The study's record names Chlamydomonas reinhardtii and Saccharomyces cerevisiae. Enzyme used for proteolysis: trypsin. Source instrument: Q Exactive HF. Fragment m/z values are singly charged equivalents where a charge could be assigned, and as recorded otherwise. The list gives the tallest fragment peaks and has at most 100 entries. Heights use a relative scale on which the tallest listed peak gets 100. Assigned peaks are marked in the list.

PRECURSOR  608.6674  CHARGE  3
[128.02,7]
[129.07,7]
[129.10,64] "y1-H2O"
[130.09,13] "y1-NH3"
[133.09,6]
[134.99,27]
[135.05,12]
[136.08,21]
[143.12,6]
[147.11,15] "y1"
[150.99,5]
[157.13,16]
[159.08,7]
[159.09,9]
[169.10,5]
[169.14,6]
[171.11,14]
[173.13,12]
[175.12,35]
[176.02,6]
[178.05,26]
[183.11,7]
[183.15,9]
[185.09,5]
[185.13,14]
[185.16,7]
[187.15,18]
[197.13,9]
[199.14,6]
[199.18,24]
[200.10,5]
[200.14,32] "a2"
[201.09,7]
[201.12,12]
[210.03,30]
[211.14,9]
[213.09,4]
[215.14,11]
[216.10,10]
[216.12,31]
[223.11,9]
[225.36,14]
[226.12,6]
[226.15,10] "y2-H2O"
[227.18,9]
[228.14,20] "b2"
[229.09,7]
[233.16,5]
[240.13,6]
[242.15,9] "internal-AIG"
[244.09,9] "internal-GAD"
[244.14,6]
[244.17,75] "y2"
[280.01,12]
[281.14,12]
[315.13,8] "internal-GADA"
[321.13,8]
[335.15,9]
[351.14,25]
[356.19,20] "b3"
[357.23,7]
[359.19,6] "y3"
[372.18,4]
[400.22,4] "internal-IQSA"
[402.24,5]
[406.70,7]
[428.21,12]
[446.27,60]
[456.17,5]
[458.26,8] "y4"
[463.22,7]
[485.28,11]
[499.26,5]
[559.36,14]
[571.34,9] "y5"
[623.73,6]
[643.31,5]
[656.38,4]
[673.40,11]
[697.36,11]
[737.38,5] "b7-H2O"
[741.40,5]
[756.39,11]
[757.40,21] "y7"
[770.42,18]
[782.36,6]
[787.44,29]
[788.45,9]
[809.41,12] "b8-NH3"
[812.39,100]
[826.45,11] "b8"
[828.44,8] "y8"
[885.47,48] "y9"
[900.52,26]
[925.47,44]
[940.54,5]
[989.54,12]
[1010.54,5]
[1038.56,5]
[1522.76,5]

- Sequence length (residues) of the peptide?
  Its length is 18 residues.

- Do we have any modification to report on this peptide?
  The answer is no.

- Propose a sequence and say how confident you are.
  NIQIQSAAIGADAIVDPK [99%]

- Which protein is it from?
  Translation initiation factor eIF2B subunit gamma (GCD1, P09032, Saccharomyces cerevisiae), residues 420 to 437.

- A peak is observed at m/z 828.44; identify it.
  m/z: 828.44 | Ion: y8 | Description: the last 8 residues (ADAIVDPK), charge 1+

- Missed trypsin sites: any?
  No, none.